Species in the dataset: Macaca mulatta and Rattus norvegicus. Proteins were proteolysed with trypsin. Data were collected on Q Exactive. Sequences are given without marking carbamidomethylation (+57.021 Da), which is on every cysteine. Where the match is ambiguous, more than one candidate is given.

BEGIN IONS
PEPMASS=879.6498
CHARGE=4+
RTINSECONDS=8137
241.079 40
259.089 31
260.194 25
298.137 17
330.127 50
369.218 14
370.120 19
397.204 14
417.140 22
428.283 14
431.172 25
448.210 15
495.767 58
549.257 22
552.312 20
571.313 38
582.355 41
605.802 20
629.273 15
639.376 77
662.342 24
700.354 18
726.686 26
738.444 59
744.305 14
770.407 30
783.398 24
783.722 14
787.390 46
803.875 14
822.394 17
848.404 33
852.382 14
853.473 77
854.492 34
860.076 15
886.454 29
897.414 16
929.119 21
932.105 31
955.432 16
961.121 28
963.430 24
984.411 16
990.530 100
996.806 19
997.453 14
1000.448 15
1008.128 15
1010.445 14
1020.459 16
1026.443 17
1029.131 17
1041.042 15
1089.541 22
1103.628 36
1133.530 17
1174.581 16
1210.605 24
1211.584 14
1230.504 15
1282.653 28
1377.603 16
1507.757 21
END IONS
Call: AEETGM(+15.99)SSEDDGLPRS(+79.97)PPEMSLLHDVGPGPAIK, 0.50 / AEETGMSSEDDGLPRS(+79.97)PPEM(+15.99)SLLHDVGPGPAIK, 0.20 / AEETGM(+15.99)SSEDDGLPRSPPEMS(+79.97)LLHDVGPGPAIK, 0.15
Too few site-determining ions to place the modification firmly.
Protein: CRACD like (Cracdl, A0A8I6AQQ3)
Measured neutral mass: 3514.570 Da
Identified fragments (top candidate):
- internal EE-H2O, 241.079
- internal EE, 259.089
- y2, 260.194
- b3, 330.127
- y4, 428.283
- b4, 431.172
- y10++, 495.767
- y11++, 552.312
- y6, 582.355
- y7, 639.376
- y20+++, 726.686
- y8, 738.444
- internal PRS(+79.97)PPE, 744.305
- y22+++, 783.398
- y9, 853.473
- y24+++, 860.076
- y26+++, 932.105
- y27+++, 961.121
- y10, 990.530
- y29+++, 1029.131
- y20++, 1089.541
- y11, 1103.628
- y22++, 1174.581